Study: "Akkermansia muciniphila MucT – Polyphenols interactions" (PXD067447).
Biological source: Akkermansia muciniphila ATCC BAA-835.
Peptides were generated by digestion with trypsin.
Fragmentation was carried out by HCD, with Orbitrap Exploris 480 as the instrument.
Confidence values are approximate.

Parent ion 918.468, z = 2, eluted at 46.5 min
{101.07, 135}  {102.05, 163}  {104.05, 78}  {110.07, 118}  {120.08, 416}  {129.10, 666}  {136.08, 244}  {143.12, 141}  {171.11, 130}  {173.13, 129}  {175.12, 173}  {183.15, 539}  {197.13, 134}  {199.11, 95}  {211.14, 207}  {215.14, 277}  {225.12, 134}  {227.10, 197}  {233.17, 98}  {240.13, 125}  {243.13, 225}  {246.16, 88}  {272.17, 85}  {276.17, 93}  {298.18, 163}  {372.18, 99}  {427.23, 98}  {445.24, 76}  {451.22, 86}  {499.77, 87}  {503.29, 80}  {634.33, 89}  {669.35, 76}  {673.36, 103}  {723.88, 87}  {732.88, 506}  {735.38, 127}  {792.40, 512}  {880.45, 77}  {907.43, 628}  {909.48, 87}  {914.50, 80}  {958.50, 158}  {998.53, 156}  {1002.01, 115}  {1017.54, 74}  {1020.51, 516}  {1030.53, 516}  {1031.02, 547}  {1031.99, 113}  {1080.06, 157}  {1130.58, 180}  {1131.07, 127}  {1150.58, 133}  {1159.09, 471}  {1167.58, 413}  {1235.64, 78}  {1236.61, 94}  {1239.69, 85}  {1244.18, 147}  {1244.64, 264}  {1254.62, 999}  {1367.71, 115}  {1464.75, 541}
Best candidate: ELEPISFLDGTMNITR
Reliability: 0.99
Mods: none; Calculated mass: 1834.9135 Da; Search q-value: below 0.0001; Protein match: Lipoprotein signal peptidase (lspA, B2UM85)
Marked peaks: 175.12 y1 | 276.17 y2 | 503.29 y4 | 634.33 y5 | 735.38 y6 | 792.40 y7 | 907.43 y8 | 1020.51 y9 | 1167.58 y10 | 1254.62 y11 | 1464.75 y13 | 732.88 y13^2 | 243.13 b2 | 372.18 b3 | 669.35 b6 | 1236.61 y11-H2O | 723.88 y13-H2O^2 | 225.12 b2-H2O | 451.22 b4-H2O | 102.05 a1 | 215.14 a2 | 183.15 internal-PI-CO | 199.11 internal-EP-CO | 211.14 internal-PI | 227.10 internal-EP | 298.18 internal-PIS | 445.24 internal-PISF | 673.36 internal-PISFLD | 104.05 imm. M | 120.08 imm. F